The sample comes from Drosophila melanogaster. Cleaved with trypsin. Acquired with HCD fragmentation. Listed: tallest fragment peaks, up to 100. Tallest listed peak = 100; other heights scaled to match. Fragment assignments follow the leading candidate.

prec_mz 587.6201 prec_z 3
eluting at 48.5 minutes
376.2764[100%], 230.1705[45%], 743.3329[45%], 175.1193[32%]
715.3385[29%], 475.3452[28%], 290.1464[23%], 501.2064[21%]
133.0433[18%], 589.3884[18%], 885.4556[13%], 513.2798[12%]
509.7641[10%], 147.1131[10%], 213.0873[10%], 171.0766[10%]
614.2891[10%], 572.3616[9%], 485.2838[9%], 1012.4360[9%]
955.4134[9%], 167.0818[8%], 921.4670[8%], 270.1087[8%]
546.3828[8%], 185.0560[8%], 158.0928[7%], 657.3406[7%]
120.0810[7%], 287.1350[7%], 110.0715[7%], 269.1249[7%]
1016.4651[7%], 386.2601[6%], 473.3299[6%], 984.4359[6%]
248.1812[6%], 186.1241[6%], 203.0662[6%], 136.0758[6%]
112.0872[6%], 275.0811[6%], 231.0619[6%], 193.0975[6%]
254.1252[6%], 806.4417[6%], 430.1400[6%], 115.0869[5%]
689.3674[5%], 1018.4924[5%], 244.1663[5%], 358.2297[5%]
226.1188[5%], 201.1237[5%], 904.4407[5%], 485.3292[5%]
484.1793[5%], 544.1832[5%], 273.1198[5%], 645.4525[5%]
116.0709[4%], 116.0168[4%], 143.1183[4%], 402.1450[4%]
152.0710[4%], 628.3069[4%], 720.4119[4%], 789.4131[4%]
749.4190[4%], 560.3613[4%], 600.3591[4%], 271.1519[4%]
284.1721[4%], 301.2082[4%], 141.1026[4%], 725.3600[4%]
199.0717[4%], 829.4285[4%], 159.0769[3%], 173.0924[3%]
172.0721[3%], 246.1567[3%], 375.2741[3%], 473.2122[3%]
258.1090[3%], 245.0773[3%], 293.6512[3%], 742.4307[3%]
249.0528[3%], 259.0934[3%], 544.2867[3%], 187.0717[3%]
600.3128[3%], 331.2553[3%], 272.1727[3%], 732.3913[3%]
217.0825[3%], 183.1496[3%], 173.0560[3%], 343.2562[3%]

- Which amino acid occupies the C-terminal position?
  The residue is lysine (K).

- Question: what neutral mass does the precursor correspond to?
  With 1.00728 as the proton mass, (m/z − 1.00728) × 3 = 1759.838 Da.

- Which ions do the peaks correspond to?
  376.2764	y1 +K[TMT6plex]
475.3452	y2 +V
589.3884	y3 +N
749.4190	y4 +C[Carbamidomethyl]
806.4417	y5 +G
921.4670	y6 +D
509.7641	y7(2+) +P
231.0619	b2 +DD
501.2064	b4 +NR
614.2891	b5 +L
743.3329	b6 +E
955.4134	b8 +PD
1012.4360	b9 +G
572.3616	y3-17
732.3913	y4-17
789.4131	y5-17
904.4407	y6-17
484.1793	b4-17
203.0662	a2
473.2122	a4
715.3385	a6
984.4359	a9
270.1087	internal-PDG
430.1400	internal-PDGC[Carbamidomethyl]
513.2798	internal-NRLE
544.1832	internal-PDGC[Carbamidomethyl]N
112.0872	Imm-R-17
133.0433	Imm-C(cam)
230.1705	whole tag

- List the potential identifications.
  DDNRLEPDGC[Carbamidomethyl]NVK[TMT6plex]
Probability: 99%

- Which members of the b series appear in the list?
  b2, b4, b5, b6, b8 and b9.